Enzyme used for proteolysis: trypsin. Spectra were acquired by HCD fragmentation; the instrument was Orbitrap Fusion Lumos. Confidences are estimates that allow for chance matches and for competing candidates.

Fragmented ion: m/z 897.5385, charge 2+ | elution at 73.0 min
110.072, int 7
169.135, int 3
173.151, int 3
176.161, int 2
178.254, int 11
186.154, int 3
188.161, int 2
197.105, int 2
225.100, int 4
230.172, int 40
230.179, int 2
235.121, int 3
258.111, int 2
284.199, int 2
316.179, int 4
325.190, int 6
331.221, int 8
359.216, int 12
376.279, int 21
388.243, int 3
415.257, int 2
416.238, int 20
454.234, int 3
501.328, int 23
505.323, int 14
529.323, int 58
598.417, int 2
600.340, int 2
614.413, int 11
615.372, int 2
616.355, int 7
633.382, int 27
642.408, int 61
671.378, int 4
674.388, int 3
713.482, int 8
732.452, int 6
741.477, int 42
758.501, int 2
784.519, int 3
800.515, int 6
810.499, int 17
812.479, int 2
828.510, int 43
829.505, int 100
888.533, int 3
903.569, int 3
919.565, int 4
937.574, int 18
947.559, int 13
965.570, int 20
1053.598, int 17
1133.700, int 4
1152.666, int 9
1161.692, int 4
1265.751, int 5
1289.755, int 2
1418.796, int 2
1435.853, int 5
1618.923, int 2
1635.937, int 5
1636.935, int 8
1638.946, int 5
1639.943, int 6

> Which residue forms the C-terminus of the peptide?
Lysine (K).

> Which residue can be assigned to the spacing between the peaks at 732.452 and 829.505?
The difference is 97.053, which corresponds to proline (P), residue mass 97.053.

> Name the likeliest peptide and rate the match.
(+229.16)-EGLLVSHPVQEK(+229.16) - 99%

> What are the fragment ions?
376.28 = y1+ | 505.32 = y2+ | 633.38 = y3+ | 732.45 = y4+ | 829.51 = y5+ | 1053.60 = y7+ | 1152.67 = y8+ | 1265.75 = y9+ | 1435.85 = y11+ | 359.22 = b1+ | 416.24 = b2+ | 529.32 = b3+ | 642.41 = b4+ | 741.48 = b5+ | 828.51 = b6+ | 965.57 = b7+ | 1161.69 = b9+ | 1289.76 = b10+ | 1418.80 = b11+ | 615.37 = y3-H2O+ | 616.36 = y3-NH3+ | 812.48 = y5-NH3+ | 810.50 = b6-H2O+ | 947.56 = b7-H2O+ | 331.22 = a1+ | 388.24 = a2+ | 501.33 = a3+ | 614.41 = a4+ | 713.48 = a5+ | 800.52 = a6+ | 937.57 = a7+ | 1133.70 = a9+ | 888.53 = precursor-H2O++ | 197.11 = SH-CO internal | 225.10 = SH internal | 235.12 = HP internal | 258.11 = QE internal | 284.20 = GLL internal | 325.19 = PVQ internal | 454.23 = PVQE internal | 110.07 = imm(H) | 230.17 = tag ion

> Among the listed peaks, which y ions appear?
y1, y2, y3, y4, y5, y7, y8, y9 and y11.